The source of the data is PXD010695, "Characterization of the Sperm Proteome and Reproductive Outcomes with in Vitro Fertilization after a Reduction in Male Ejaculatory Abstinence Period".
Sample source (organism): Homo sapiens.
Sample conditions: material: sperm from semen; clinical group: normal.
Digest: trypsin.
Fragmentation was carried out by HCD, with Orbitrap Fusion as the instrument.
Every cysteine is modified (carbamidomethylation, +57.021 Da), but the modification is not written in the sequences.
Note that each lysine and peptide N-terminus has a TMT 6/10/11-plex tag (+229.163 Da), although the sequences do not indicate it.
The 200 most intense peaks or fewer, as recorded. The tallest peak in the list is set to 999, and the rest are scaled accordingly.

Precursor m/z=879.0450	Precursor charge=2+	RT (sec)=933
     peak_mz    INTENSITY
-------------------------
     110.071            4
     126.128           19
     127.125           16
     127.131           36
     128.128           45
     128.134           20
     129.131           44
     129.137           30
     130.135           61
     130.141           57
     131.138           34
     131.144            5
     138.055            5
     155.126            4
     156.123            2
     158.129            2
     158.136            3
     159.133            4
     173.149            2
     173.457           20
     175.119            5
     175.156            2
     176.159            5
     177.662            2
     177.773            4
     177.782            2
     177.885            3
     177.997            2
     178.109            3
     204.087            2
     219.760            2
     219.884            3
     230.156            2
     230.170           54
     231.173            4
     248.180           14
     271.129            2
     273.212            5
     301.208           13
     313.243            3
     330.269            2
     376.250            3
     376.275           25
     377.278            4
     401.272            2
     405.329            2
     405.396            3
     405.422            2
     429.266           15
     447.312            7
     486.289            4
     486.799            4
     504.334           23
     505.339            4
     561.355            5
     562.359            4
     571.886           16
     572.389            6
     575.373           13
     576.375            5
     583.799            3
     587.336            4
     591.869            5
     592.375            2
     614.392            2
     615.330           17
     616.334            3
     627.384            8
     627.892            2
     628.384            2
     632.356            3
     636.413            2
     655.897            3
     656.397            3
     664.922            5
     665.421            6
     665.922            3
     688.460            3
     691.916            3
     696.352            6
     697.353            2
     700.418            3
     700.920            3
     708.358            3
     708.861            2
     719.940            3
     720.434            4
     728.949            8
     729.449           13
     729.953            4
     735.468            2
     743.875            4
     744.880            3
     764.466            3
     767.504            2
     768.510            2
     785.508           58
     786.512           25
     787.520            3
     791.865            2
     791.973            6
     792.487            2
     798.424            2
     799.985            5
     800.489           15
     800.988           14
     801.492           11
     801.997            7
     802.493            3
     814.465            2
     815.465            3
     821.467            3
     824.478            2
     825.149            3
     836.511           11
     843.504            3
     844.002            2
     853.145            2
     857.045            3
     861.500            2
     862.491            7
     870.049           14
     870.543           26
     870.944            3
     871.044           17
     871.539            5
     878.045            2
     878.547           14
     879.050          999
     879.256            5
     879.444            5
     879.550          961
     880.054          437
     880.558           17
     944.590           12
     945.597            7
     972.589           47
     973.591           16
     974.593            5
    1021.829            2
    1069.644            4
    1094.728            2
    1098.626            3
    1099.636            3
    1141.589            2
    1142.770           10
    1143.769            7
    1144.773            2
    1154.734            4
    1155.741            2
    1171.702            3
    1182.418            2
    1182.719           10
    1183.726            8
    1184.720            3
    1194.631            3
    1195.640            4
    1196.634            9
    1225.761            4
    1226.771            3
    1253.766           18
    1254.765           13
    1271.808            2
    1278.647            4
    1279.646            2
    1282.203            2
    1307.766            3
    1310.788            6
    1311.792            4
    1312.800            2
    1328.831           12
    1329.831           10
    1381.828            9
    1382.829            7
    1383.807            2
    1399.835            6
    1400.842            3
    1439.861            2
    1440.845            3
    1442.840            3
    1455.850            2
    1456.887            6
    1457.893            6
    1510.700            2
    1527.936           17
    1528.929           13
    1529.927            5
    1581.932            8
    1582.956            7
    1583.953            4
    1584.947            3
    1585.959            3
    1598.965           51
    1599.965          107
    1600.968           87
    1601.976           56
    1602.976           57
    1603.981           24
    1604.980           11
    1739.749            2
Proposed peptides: {"AQGEKPLAGAK": "confident"}
Formula: C70[13C]12H140N17[15N]3O21
Precursor mass error: -3.5 ppm
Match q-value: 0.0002
Stretches of unproven order: none
Fragment annotation:
m/z 376.275: y1
m/z 447.312: y2
m/z 504.334: y3
m/z 575.373: y4
m/z 688.460: y5
m/z 785.508: y6
m/z 1142.770: y7
m/z 571.886: y7++
m/z 1271.808: y8
m/z 636.413: y8++
m/z 1328.831: y9
m/z 664.922: y9++
m/z 1456.887: y10
m/z 728.949: y10++
m/z 301.208: b1
m/z 429.266: b2
m/z 486.289: b3
m/z 615.330: b4
m/z 972.589: b5
m/z 486.799: b5++
m/z 1069.644: b6
m/z 1182.719: b7
m/z 591.869: b7++
m/z 1253.766: b8
m/z 627.384: b8++
m/z 1310.788: b9
m/z 655.897: b9++
m/z 1381.828: b10
m/z 1439.861: y10-NH3
m/z 719.940: y10-H2O++
m/z 720.434: y10-NH3++
m/z 273.212: a1
m/z 401.272: a2
m/z 587.336: a4
m/z 944.590: a5
m/z 1154.734: a7
m/z 1225.761: a8
m/z 870.049: precursor-H2O++
m/z 870.543: precursor-NH3++
m/z 879.050: precursor++
m/z 230.170: tag ion
m/z 126.128: reporter
m/z 127.125: reporter
m/z 127.131: reporter
m/z 128.128: reporter
m/z 128.134: reporter
m/z 129.131: reporter
m/z 129.137: reporter
m/z 130.135: reporter
m/z 130.141: reporter
m/z 131.138: reporter
m/z 131.144: reporter
m/z 231.173: tag ion iso1
m/z 377.278: y1 iso1
m/z 505.339: y3 iso1
m/z 572.389: y7++ iso1
m/z 576.375: y4 iso1
m/z 592.375: b7++ iso1
m/z 616.334: b4 iso1
m/z 627.892: b8++ iso1
m/z 656.397: b9++ iso1
m/z 665.421: y9++ iso1
m/z 665.922: y9++ iso2
m/z 729.449: y10++ iso1
m/z 729.953: y10++ iso2
m/z 786.512: y6 iso1
m/z 787.520: y6 iso2
m/z 871.044: precursor-NH3++ iso1
m/z 871.539: precursor-NH3++ iso2
m/z 879.550: precursor++ iso1
m/z 880.054: precursor++ iso2
m/z 880.558: precursor++ iso3
m/z 945.597: a5 iso1
m/z 973.591: b5 iso1
m/z 974.593: b5 iso2
m/z 1143.769: y7 iso1
m/z 1144.773: y7 iso2
m/z 1155.741: a7 iso1
m/z 1183.726: b7 iso1
m/z 1184.720: b7 iso2
m/z 1226.771: a8 iso1
m/z 1254.765: b8 iso1
m/z 1311.792: b9 iso1
m/z 1312.800: b9 iso2
m/z 1329.831: y9 iso1
m/z 1382.829: b10 iso1
m/z 1457.893: y10 iso1